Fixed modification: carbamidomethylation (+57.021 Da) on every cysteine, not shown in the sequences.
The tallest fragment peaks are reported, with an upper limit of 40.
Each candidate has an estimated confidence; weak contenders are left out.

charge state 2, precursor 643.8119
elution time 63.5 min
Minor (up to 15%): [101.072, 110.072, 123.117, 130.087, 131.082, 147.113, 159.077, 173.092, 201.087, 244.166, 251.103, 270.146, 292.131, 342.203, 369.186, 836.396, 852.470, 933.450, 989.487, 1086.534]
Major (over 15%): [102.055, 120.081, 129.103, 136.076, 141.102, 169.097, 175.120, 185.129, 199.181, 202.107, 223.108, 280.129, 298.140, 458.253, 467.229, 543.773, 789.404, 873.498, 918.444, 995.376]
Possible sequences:
- EAPAEPSFPWR, probability 99%
Modifications: none
Elemental formula: C60H83N15O17
Mass error: +0.1 ppm
Matched intensity: 54%
Bonds covered: 6 of 10
From protein: Short-chain dehydrogenase (Esi_0089_0063, D7G8H3)
Protein positions: 6-16
Organism: Ectocarpus siliculosus
Order not fixed by the main ion series: E1-A2, P6-F8, P9-W10
Peak labels: 102.06 [a1]; 120.08 [imm(F)]; 141.10 [int(AP-CO)]; 169.10 [int(AP)]; 173.09 [a2]; 175.12 [y1]; 201.09 [b2]; 270.15 [a3]; 280.13 [b3-H2O]; 298.14 [b3]; 458.25 [y3]; 543.77 [y9^2+]; 789.40 [y6]; 918.44 [y7]; 989.49 [y8]; 1086.53 [y9]

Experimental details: Sample origin: Ectocarpus siliculosus. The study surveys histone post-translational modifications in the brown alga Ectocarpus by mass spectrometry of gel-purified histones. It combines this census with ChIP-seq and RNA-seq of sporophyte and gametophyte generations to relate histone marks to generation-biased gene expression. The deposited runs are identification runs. Sample conditions: strain: Ec32; material: histones from isolated nuclei; extract: acid-extracted histones, SDS-PAGE gel band, protease digest. For digestion, trypsin was used. Spectra were acquired by HCD fragmentation; the instrument was Q Exactive HF-X.